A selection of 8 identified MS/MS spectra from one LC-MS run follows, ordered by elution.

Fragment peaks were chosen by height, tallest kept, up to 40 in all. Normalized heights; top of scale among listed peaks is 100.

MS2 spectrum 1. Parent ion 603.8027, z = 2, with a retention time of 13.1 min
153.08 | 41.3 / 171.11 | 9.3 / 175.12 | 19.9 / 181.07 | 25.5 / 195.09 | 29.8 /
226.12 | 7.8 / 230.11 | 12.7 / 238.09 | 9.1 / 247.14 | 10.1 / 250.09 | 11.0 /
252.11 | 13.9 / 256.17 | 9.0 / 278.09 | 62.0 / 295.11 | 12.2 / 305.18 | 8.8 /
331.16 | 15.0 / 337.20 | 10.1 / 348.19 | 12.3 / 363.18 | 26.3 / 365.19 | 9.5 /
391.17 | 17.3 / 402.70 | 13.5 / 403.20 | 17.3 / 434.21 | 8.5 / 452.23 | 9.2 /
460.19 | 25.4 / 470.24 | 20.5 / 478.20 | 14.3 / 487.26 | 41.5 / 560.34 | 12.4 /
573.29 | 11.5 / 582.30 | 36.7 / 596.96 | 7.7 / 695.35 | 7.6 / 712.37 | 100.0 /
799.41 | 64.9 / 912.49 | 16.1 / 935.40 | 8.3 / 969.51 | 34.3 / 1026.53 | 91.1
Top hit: [Carbamyl]-HGGLSPQPSQR (99%)
Fragment ions: [(153.08, "a1"), (171.11, "internal GL"), (175.12, "y1"), (181.07, "b1"), (226.12, "internal PQ"), (238.09, "b2"), (295.11, "b3"), (470.24, "y4-NH3"), (487.26, "y4"), (695.35, "y6-NH3"), (712.37, "y6"), (799.41, "y7"), (912.49, "y8"), (969.51, "y9"), (1026.53, "y10")]

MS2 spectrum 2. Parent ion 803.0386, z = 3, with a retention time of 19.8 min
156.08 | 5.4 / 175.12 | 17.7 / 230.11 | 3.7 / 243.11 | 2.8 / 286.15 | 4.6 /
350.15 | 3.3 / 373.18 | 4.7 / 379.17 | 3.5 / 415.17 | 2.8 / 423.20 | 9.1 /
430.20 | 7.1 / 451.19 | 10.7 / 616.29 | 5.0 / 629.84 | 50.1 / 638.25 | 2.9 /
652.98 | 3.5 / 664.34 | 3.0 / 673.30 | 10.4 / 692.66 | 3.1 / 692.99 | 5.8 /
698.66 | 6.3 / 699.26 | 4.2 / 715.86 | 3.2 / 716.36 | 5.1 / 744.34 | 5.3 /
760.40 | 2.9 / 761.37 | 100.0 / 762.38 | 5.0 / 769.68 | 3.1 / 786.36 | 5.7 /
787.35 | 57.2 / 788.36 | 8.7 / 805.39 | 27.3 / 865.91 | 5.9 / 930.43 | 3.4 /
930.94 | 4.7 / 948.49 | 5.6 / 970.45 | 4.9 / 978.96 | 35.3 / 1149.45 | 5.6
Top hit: TPDHPEGNEGN[Deamidated]GPRPYGGGAASLR (90%)
Fragment ions: [(175.12, "y1"), (230.11, "internal AAS"), (243.11, "internal GGGA"), (350.15, "internal PDH"), (423.20, "a4"), (451.19, "b4"), (629.84, "y13++"), (698.66, "y21+++"), (715.86, "y15++"), (716.36, "y15++ isotope"), (865.91, "y18++"), (930.43, "y19++"), (930.94, "y19++ isotope"), (948.49, "y10"), (970.45, "y20-NH3++"), (978.96, "y20++"), (1149.45, "b11")]

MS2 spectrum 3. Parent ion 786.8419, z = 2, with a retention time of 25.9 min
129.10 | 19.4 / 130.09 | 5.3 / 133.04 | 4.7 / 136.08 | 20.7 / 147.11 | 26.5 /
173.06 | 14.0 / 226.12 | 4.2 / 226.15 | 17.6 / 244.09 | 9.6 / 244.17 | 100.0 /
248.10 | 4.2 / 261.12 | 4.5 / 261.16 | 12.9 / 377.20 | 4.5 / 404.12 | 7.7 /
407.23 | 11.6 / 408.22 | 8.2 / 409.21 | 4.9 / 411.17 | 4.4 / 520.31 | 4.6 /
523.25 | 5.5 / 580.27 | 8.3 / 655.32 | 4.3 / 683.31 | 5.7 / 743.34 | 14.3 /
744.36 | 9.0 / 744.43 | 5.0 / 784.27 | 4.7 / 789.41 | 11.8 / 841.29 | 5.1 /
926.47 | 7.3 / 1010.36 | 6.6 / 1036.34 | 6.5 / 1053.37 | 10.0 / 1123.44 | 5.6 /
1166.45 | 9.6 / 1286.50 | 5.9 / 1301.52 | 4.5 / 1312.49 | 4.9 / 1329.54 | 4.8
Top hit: [Carbamyl]-EAC[Carbamidomethyl]DQHGPDLYPK (99%)
Fragment ions: [(129.10, "y1-H2O"), (130.09, "y1-NH3"), (133.04, "imm C(cam)"), (136.08, "imm Y"), (147.11, "y1"), (173.06, "b1"), (226.15, "y2-H2O"), (244.09, "b2"), (244.17, "y2"), (404.12, "b3"), (407.23, "y3"), (520.31, "y4"), (784.27, "b6"), (789.41, "y7"), (841.29, "b7"), (926.47, "y8"), (1036.34, "b9-NH3"), (1053.37, "b9"), (1166.45, "b10"), (1312.49, "b11-NH3")]

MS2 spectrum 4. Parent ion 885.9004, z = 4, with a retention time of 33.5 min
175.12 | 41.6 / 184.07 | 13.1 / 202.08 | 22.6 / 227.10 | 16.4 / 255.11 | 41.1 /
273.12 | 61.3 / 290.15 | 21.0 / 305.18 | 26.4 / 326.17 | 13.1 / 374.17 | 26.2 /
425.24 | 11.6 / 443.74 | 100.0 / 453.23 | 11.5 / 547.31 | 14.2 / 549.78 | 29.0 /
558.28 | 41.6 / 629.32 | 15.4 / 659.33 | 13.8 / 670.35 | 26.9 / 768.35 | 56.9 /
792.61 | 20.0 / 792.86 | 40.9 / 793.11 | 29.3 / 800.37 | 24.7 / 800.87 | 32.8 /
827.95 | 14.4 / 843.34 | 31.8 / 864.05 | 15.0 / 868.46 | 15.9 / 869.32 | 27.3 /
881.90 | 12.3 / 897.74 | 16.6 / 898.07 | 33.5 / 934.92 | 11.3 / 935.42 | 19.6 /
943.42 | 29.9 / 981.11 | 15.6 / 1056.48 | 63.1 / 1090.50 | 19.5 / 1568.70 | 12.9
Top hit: [Carbamyl]-GTATPELHTATDYRDGPDGNSNEPDTRPLEDR (90%)
Fragment ions: [(175.12, "y1"), (184.07, "b2-H2O"), (202.08, "b2"), (227.10, "internal PE"), (255.11, "b3-H2O"), (273.12, "b3"), (290.15, "y2"), (374.17, "b4"), (443.74, "y7++"), (549.78, "y9++"), (629.32, "y5"), (768.35, "y20+++"), (800.37, "y14++"), (800.87, "y14++ isotope"), (864.05, "y23+++"), (868.46, "y7-H2O"), (897.74, "y24+++"), (898.07, "y24+++ isotope"), (934.92, "y17++"), (935.42, "y17++ isotope"), (943.42, "y25+++"), (981.11, "y26+++"), (1056.48, "y28+++")]

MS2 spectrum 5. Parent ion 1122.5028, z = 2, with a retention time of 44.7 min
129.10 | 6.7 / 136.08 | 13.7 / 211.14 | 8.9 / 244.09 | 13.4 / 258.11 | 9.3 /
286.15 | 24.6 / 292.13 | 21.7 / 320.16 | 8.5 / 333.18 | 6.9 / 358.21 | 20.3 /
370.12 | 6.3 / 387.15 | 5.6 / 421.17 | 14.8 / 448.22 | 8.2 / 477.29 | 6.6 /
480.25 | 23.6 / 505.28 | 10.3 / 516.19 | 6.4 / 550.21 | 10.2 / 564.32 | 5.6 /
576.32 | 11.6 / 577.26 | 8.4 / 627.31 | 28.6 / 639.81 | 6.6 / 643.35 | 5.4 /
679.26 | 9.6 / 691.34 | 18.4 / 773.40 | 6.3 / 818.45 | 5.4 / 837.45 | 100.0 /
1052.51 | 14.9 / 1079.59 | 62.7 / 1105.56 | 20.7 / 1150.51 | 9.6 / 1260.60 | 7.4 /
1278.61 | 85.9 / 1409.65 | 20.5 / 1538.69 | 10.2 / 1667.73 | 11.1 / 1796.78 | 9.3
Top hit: [Carbamyl]-IYQEEEMPESGAGSEFNRK (90%)
Fragment ions: [(129.10, "a1"), (136.08, "imm Y"), (320.16, "b2"), (387.15, "internal QEE"), (421.17, "internal YQE"), (448.22, "b3"), (516.19, "internal QEEE"), (550.21, "internal YQEE"), (564.32, "y4"), (577.26, "b4"), (639.81, "y12++"), (1052.51, "y10"), (1260.60, "y12-H2O"), (1278.61, "y12"), (1409.65, "y13"), (1538.69, "y14"), (1667.73, "y15"), (1796.78, "y16")]

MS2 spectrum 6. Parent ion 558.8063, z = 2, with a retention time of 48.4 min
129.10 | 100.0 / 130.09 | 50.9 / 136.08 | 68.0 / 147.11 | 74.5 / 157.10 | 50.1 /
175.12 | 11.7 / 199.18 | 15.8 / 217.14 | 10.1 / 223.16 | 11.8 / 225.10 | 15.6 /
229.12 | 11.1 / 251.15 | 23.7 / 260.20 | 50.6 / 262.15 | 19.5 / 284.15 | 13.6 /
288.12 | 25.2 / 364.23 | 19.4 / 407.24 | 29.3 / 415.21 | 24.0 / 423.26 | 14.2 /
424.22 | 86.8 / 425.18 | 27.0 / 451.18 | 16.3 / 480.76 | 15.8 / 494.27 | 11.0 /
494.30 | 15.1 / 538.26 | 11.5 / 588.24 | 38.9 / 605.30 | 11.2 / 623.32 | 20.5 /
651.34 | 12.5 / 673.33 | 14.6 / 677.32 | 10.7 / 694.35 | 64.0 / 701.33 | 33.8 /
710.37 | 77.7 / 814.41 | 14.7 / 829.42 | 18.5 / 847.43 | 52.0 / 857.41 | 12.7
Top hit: [Carbamyl]-LLHSEAYLK (99%)
Fragment ions: [(129.10, "a1"), (130.09, "y1-NH3"), (136.08, "imm Y"), (147.11, "y1"), (157.10, "b1"), (223.16, "internal LH-CO"), (225.10, "internal HS"), (251.15, "internal LH"), (260.20, "y2"), (288.12, "internal SEA"), (407.24, "b3"), (415.21, "y7-H2O++"), (423.26, "y3"), (424.22, "y7++"), (425.18, "internal HSEA"), (451.18, "internal SEAY"), (480.76, "y8++"), (494.27, "b4"), (494.30, "y4"), (605.30, "b5-H2O"), (623.32, "b5"), (694.35, "b6"), (710.37, "y6"), (829.42, "y7-H2O"), (847.43, "y7"), (857.41, "b7")]

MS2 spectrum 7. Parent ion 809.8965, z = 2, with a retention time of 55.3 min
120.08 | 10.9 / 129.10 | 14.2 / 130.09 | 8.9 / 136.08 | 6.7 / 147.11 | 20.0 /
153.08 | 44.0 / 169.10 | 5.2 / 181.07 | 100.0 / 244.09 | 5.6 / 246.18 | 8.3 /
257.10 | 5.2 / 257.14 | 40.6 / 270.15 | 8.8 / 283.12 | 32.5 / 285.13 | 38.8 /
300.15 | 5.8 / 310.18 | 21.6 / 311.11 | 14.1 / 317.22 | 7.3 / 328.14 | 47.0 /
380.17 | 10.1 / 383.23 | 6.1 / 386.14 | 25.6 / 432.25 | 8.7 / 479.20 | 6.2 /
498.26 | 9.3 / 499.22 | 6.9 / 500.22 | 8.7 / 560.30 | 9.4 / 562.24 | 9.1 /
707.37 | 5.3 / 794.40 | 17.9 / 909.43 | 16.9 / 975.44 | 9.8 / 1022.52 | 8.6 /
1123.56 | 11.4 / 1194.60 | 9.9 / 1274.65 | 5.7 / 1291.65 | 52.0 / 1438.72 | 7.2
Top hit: [Carbamyl]-HFPATIDSFQDAVK (99%)
Fragment ions: [(120.08, "imm F"), (129.10, "y1-H2O"), (130.09, "y1-NH3"), (147.11, "y1"), (153.08, "a1"), (169.10, "internal PA"), (181.07, "b1"), (244.09, "internal QD"), (246.18, "y2"), (270.15, "internal PAT"), (300.15, "a2"), (317.22, "y3"), (328.14, "b2"), (383.23, "internal PATI"), (432.25, "y4"), (498.26, "internal PATID"), (560.30, "y5"), (707.37, "y6"), (794.40, "y7"), (909.43, "y8"), (1022.52, "y9"), (1123.56, "y10"), (1194.60, "y11"), (1291.65, "y12"), (1438.72, "y13")]

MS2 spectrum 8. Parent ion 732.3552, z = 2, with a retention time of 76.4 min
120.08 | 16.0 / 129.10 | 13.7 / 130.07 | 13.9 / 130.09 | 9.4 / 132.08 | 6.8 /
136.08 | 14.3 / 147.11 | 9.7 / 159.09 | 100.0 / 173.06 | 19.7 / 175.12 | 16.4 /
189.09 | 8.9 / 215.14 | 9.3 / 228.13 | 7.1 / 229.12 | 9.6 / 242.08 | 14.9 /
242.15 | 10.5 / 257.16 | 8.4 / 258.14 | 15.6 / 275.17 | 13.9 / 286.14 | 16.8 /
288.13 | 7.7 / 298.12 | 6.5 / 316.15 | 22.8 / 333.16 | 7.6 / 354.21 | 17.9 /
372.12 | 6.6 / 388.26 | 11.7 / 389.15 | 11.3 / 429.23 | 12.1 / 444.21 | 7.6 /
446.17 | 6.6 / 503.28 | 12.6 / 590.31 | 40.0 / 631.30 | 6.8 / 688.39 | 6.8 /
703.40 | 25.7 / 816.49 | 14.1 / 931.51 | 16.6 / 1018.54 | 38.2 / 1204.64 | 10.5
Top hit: [Carbamyl]-SEWSDLLSDLQK (99%)
Fragment ions: [(129.10, "y1-H2O"), (130.09, "y1-NH3"), (147.11, "y1"), (159.09, "imm W"), (229.12, "internal DL"), (242.08, "b2-H2O"), (242.15, "internal LQ"), (257.16, "y2-H2O"), (258.14, "y2-NH3"), (275.17, "y2"), (316.15, "internal SDL"), (388.26, "y3"), (389.15, "internal WSD"), (429.23, "internal SDLL"), (444.21, "internal SDLQ"), (446.17, "b3"), (503.28, "y4"), (590.31, "y5"), (703.40, "y6"), (816.49, "y7"), (931.51, "y8"), (1018.54, "y9"), (1204.64, "y10")]

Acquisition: The sample analysed here came from Homo sapiens. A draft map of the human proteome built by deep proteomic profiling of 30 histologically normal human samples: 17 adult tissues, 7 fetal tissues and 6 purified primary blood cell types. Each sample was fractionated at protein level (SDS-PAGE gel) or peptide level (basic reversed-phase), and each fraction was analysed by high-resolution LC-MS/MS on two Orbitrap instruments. Sample details: clinical group: histologically normal; time: adult; material: monocytes; extract: basic reversed-phase peptide fractionation; method: basic reversed-phase fractionation, LTQ Orbitrap Elite; fraction: 14. Digestion: trypsin. Fragmentation | HCD.